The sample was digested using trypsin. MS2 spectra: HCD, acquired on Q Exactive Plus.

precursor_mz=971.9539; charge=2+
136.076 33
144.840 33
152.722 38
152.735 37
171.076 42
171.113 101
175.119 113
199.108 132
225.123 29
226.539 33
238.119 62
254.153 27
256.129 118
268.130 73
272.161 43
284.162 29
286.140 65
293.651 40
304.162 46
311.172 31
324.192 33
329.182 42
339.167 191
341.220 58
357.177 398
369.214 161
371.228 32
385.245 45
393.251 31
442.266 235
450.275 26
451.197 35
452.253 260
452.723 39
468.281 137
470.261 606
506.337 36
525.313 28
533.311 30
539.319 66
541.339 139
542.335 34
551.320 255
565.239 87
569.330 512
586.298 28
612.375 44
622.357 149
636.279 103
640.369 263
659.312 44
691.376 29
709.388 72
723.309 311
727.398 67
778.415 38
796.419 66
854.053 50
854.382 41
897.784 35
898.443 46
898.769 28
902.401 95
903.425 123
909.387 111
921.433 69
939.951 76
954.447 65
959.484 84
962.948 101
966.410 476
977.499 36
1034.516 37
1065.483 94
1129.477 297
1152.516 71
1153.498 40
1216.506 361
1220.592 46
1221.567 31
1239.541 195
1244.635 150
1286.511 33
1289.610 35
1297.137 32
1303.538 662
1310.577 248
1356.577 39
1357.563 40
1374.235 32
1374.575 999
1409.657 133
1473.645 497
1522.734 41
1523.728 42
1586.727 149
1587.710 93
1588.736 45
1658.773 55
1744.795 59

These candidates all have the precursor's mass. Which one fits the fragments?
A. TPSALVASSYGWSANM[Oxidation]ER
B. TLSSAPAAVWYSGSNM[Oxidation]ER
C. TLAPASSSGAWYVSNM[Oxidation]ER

A, namely TPSALVASSYGWSANM[Oxidation]ER. Matched ions (b and y): 26 for A, 5 for B and 5 for C.

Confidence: very strong
Annotated peaks:
- 1374.58: y(12)
- 1303.54: y(11)
- 470.26: b(5)
- 569.33: b(6)
- 1473.65: y(13)
- 966.41: y(8)
- 357.18: b(4)
- 1216.51: y(10)
- 723.31: y(6)
- 1129.48: y(9)
- 640.37: b(7)
- 452.25: b(5)-H2O
- 551.32: b(6)-H2O
- 1310.58: y(12)-CH4SO
- 442.27: a(5)
- 1239.54: y(11)-CH4SO
- 339.17: b(4)-H2O
- 369.21: int(PSAL)
- 622.36: b(7)-H2O
- 1586.73: y(14)
- 468.28: int(PSALV)
- 199.11: b(2)
- 256.13: int(PSA)
- 175.12: y(1)
- 909.39: y(7)
- 636.28: y(5)
- 171.11: a(2)
- 962.95: precursor-H2O²⁺
- 565.24: y(4)
- 959.48: b(10)-H2O
- 939.95: precursor-CH4SO²⁺
- 268.13: b(3)-H2O
- 709.39: b(8)-H2O
- 1152.52: y(10)-CH4SO
- 921.43: y(17)²⁺
- 727.40: b(8)
- 796.42: b(9)-H2O
- 539.32: int(PSALVA)
- 286.14: b(3)
- 238.12: int(PSA-H2O)
- 1744.80: y(16)
- 1220.59: b(12)
- 304.16: y(2)
- 659.31: y(6)-CH4SO
- 612.38: a(7)
- 272.16: int(SAL)
- 329.18: a(4)
- 1523.73: y(14)-CH4SO M+1
- 1522.73: y(14)-CH4SO
- 1356.58: y(12)-H2O
- 1034.52: b(11)
- 977.50: b(10)
- 1289.61: b(13)-H2O
- 451.20: y(3)
- 1286.51: y(11)-NH3
- 136.08: immonium Y
- 371.23: int(SALV)